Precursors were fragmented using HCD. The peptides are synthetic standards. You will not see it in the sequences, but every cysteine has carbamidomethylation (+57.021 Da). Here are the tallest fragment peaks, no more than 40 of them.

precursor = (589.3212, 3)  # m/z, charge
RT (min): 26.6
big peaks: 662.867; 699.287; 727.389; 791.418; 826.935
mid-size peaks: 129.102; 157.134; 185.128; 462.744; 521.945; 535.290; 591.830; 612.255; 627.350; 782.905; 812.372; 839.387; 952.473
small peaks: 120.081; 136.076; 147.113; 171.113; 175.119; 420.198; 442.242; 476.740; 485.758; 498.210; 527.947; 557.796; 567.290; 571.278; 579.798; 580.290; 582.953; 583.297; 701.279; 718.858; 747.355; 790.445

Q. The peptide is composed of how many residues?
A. 16 amino acid residues.

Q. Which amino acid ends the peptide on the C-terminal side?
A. Arginine (R).

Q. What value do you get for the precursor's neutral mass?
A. Taking the proton mass 1.00728 off the m/z and then multiplying by 3 gives 1764.942 Da.

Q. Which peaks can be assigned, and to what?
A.
157.134 a2
171.113 internal VA
175.119 y1
185.128 b2
485.758 y8++
527.947 y14+++
535.290 y9++
591.830 y10++
627.350 y11++
662.867 y12++
727.389 y13++
782.905 y14-NH3++
791.418 y14++
826.935 y15++

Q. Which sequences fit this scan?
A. LAQEAALVARGCTHIR (almost certain, 99%)